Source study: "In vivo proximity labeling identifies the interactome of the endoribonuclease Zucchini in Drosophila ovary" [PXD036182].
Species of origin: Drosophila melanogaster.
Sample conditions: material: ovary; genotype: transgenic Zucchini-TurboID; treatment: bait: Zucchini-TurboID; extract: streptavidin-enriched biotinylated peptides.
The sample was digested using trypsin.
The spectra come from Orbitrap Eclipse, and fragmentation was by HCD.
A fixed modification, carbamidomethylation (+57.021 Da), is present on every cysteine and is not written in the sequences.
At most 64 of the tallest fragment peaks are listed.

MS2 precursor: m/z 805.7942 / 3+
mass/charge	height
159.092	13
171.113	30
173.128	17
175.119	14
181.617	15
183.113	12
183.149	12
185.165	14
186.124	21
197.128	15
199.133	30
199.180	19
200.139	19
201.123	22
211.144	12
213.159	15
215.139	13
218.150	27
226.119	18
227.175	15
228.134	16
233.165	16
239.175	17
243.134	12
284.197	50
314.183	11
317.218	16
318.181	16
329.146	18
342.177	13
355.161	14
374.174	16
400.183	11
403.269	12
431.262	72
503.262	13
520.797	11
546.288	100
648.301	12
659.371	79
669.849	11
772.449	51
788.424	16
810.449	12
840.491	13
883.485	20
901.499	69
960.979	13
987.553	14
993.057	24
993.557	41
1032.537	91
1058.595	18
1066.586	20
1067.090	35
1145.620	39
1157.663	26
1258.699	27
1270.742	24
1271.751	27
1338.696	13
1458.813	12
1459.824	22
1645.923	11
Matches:
1. IGLFGGAGVGKTVLIMELIN[Deamidated]NVAK	fairly confident, 85%
2. IGLFGGAGVGKTVLIMELINN[Deamidated]VAK	doubtful, 10%
The site of the modification is ambiguous.
Modifications: deamidation on N20; Elemental formula: C110H187N27O31S; Calculated mass: 2414.3607 Da; Explained intensity: 72%; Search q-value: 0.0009; Order not shown by the fragments: I1-G2, G5-K11, E17-L18, A23-K24
Identified fragments for the leading candidate: 171.113 is b2, 185.165 is int. VL-CO, 186.124 is int. GK, 199.180 is int. LI-CO, 200.139 is y2-H2O, 201.123 is y2-NH3, 213.159 is int. VL, 215.139 is int. EL-CO, 218.150 is y2, 227.175 is int. LI, 228.134 is int. AGV, 243.134 is int. EL, 284.197 is b3, 317.218 is y3, 318.181 is int. GLF, 329.146 is int. N[Deamidated]NV, 374.174 is int. IME, 400.183 is int. N[Deamidated]NVA, 403.269 is a4, 431.262 is b4, 520.797 is b12-H2O++, 546.288 is y5, 659.371 is y6, 883.485 is y8-H2O, 901.499 is y8, 993.057 is b20++, 993.557 is b20++ isotope, 1032.537 is y9, 1058.595 is b12, 1066.586 is y21++, 1067.090 is y21++ isotope, 1145.620 is y10, 1157.663 is b13, 1258.699 is y11, 1270.742 is b14, 1271.751 is b14 isotope, 1458.813 is y13